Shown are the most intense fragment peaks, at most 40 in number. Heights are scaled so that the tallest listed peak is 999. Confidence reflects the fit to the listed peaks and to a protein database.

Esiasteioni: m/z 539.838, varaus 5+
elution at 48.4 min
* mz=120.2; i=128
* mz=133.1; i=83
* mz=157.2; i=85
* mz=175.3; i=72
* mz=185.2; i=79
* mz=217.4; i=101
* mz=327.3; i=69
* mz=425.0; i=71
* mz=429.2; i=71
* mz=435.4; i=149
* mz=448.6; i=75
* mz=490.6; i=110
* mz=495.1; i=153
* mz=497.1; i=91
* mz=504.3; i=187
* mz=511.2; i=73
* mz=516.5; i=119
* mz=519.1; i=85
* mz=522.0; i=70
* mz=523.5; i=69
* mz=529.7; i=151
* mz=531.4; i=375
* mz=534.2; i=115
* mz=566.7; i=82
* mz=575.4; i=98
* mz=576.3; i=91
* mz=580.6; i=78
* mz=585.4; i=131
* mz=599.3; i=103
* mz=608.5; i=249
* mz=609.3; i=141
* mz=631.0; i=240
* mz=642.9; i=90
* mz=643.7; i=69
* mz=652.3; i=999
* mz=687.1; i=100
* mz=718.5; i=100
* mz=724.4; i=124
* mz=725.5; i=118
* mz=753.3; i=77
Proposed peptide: ASLSC[Carbamidomethyl]HFADC[Carbamidomethyl]PFSGTSTHFHC[Carbamidomethyl]LR [0.99]
Formula: C115H167N35O35S3
Calculated mass: 2694.1526 Da
Matched intensity: 41%
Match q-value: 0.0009
Observed mass: 2694.154 Da
Residues whose order the peaks leave open: A1-C5, H6-D9, P11-F12, G14-F19, H20-L22
Peak assignments:
imm F 120.2
y1-18 157.2
y1 175.3
y6^2 or y11^3 435.4
b9^2 495.1
y13^3 516.5
b5 519.1
b10^2 575.4
y4 585.4
y10^2 608.5
y11^2 652.3

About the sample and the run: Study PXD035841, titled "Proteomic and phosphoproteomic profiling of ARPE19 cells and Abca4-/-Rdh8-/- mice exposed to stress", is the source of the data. Species listed for the study: Homo sapiens and Mus musculus. Experimental condition: genotype: Abca4-/-Rdh8-/- double knockout; material: retina. Proteins were cut into peptides with trypsin. Tandem mass spectra were obtained on Orbitrap Fusion Lumos by means of HCD fragmentation. Fragments were measured at unit resolution, so match them within 0.5 m/z.